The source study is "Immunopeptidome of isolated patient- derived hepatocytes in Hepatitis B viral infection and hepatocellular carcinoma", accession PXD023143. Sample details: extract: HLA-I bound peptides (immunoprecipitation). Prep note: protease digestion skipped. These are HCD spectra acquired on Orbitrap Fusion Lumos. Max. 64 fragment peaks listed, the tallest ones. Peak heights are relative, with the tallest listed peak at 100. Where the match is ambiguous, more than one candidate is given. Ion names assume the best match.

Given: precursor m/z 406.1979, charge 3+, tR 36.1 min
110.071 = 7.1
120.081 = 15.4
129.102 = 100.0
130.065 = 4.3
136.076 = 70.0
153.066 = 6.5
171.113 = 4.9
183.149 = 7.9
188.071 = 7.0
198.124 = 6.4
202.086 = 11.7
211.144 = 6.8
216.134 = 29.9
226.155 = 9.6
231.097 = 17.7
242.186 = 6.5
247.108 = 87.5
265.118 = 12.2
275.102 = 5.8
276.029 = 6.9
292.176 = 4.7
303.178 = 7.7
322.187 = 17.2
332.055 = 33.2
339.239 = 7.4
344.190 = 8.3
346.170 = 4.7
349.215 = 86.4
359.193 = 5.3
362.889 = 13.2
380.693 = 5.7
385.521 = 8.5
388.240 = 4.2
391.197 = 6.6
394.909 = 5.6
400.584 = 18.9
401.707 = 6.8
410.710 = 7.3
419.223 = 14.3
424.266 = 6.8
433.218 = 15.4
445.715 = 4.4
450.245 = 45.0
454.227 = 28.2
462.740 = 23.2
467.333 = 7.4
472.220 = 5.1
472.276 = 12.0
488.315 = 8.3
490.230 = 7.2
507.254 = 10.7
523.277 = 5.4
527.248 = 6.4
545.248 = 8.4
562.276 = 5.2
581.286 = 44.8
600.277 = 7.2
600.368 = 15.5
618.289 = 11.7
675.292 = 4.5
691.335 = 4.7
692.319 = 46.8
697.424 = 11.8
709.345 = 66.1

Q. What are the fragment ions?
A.
| m/z | ion |
|---|---|
| 322.187 | y2 +RF |
| 450.245 | y3 +Q |
| 581.286 | y4 +M |
| 709.345 | y5 +Q |
| 419.223 | y6^2+ +K |
| 462.740 | y7^2+ +S |
| 433.218 | y3-NH3 |
| 692.319 | y5-NH3 |
| 410.710 | y6-NH3^2+ |
| 454.227 | y7-NH3^2+ |
| 275.102 | b2-H2O |
| 490.230 | b4-H2O |
| 618.289 | b5-H2O |
| 265.118 | a2 |
| 344.190 | internal-SKQ |
| 507.254 | internal-YSKQ |
| 120.081 | imm(F) |
| 136.076 | imm(Y) |

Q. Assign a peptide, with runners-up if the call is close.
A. EYSKQMQRF
Reliability: secure, 99%
Other possibilities: none in contention

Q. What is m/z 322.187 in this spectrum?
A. The ion observed at m/z 322.187 is y2. It represents the last 2 residues (RF), charge 1+.

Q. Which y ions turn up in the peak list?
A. y2, y3, y4, y5, y6 and y7.

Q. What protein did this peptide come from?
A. Histone deacetylase 1 (HDAC1, Q13547), residues 86 to 94 (shared; other genes: 1).

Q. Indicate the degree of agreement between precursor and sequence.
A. We calculate m/z 406.1975, so the error is +1.0 ppm.